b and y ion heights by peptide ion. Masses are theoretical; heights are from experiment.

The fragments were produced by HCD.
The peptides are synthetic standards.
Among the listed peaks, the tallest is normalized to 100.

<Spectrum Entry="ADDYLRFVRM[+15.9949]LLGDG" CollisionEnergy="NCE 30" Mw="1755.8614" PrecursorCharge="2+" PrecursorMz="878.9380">
<MZ>191.066 302.098 361.172 465.162 568.796 728.392 734.347 785.906 841.422</MZ>
<intensity>9 20 11 7 14 71 14 100 75</intensity>
<ann>"y2" "b3" "y4" "b4" "b9++" "y12++" "b6" "y13++" "b14++"</ann>
</Spectrum>

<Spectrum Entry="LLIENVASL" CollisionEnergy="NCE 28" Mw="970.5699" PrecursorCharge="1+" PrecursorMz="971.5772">
<MZ>132.102 219.134 227.175 290.171 340.259 389.239 469.302 503.282 583.345 632.325 682.413 745.409 753.451 840.483 858.493</MZ>
<intensity>1 3 42 6 23 3 24 9 43 8 100 4 31 14 1</intensity>
<ann>"y1" "y2" "b2" "y3" "b3" "y4" "b4" "y5" "b5" "y6" "b6" "y7" "b7" "b8" "y8"</ann>
</Spectrum>

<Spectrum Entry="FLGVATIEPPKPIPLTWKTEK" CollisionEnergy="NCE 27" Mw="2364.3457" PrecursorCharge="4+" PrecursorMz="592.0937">
<MZ>147.113 261.160 318.181 417.250 488.287 501.785 512.305 626.696 650.375 683.398 691.377 697.406 702.405 702.419 740.421 767.953 792.425 832.475 889.017 939.540 975.059 1002.562 1212.699</MZ>
<intensity>8 52 26 6 7 26 12 21 54 7 7 5 59 59 9 100 13 37 25 22 34 17 5</intensity>
<ann>"y1" "b2" "b3" "b4" "b5" "y8++" "y13+++" "y16+++" "y17+++" "y18+++" "y5" "b19+++" "y19+++" "b7" "b20+++" "y13++" "y6" "y14++" "y15++" "y16++" "y17++" "y8" "y10"</ann>
</Spectrum>

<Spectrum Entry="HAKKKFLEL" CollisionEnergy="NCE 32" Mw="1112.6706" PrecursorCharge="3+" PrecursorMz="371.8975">
<MZ>132.102 209.103 297.198 337.198 370.732 389.247 427.274 465.293 491.795 593.388 740.457</MZ>
<intensity>100 84 10 10 22 3 37 9 16 6 5</intensity>
<ann>"y1" "b2" "b5++" "b3" "b6++" "y6++" "b7++" "b4" "b8++" "b5" "b6"</ann>
</Spectrum>

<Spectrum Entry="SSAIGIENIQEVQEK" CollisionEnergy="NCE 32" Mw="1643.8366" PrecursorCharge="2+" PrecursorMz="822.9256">
<MZ>147.113 246.108 276.155 359.193 404.214 416.214 503.282 529.298 632.325 760.384 873.468 987.511 1116.553 1229.637 1286.659 1399.743</MZ>
<intensity>26 63 17 11 23 22 36 8 27 40 17 30 83 22 100 7</intensity>
<ann>"y1" "b3" "y2" "b4" "y3" "b5" "y4" "b6" "y5" "y6" "y7" "y8" "y9" "y10" "y11" "y12"</ann>
</Spectrum>

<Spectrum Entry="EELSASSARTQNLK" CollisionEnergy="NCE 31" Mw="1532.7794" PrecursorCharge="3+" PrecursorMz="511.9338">
<MZ>147.113 259.092 260.197 374.240 415.746 459.262 502.778 538.296 581.812 638.354 702.876 1004.548 1162.617</MZ>
<intensity>8 7 1 1 1 7 36 39 100 38 3 2 1</intensity>
<ann>"y1" "b2" "y2" "y3" "y7++" "y8++" "y9++" "y10++" "y11++" "y12++" "y13++" "y9" "y11"</ann>
</Spectrum>

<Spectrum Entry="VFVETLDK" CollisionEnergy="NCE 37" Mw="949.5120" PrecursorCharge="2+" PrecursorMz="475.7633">
<MZ>147.113 247.144 262.140 375.224 476.271 605.314 704.383 851.451</MZ>
<intensity>64 83 90 47 98 62 100 37</intensity>
<ann>"y1" "b2" "y2" "y3" "y4" "y5" "y6" "y7"</ann>
</Spectrum>

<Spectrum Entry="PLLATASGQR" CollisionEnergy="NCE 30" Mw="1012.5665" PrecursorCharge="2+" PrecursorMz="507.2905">
<MZ>175.119 211.144 324.228 395.265 447.231 518.268 619.316 690.353 803.437 916.521</MZ>
<intensity>21 83 28 9 13 25 51 64 100 24</intensity>
<ann>"y1" "b2" "b3" "b4" "y4" "y5" "y6" "y7" "y8" "y9"</ann>
</Spectrum>

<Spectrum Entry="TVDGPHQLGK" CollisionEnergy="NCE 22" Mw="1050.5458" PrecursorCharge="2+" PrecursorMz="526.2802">
<MZ>147.113 201.123 204.134 316.150 317.218 368.709 373.172 426.222 445.277 470.225 475.756 582.336 607.283 679.389 735.342 736.410 848.426 851.437 905.448</MZ>
<intensity>4 43 12 19 6 19 4 75 5 1 11 1 5 11 6 31 13 100 6</intensity>
<ann>"y1" "b2" "y2" "b3" "y3" "y7++" "b4" "y8++" "y4" "b5" "y9++" "y5" "b6" "y6" "b7" "y7" "b8" "y8" "b9"</ann>
</Spectrum>